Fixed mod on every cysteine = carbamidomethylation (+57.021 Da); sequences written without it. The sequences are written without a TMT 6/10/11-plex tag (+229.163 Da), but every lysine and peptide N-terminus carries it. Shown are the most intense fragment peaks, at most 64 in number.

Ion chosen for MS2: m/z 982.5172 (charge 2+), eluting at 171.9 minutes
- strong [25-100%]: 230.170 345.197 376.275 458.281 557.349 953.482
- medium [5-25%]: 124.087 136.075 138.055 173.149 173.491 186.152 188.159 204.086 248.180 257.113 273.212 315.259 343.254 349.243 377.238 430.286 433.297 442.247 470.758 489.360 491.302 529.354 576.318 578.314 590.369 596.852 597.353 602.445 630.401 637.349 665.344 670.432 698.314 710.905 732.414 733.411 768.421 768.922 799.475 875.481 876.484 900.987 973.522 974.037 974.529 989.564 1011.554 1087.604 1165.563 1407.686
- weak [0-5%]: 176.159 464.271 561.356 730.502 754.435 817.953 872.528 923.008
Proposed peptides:
- DLVIEPDVRPGFNTY | 0.99
PTMs: only the fixed ones
Elemental formula: C87[13C]4H139N20[15N]O27
Calculated mass: 1963.0254 Da
Precursor error: -2.8 ppm
Intensity explained: 47%
Backbone bonds with an ion: 8 of 14
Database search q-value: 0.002
Termini: one end was not made by the enzyme
Residues whose order the peaks leave open: P6-D7, V8-R9, P10-G11, F12-Y15
Ion assignments:
136.075,imm Y
230.170,intact tag
345.197,b1
430.286,a2
458.281,b2
529.354,a3
557.349,b3
670.432,b4
698.314,y6
710.905,b11^2
799.475,b5
953.482,y8
973.522,prec-H2O^2
1011.554,b7
1165.563,y10
1407.686,y12

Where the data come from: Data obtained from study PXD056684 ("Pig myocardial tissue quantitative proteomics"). Sample: Sus scrofa domesticus. Conditions of this sample: strain: Large White; material: myocardial tissue. The protease used was trypsin. Instrument: Orbitrap Fusion; fragmentation: HCD.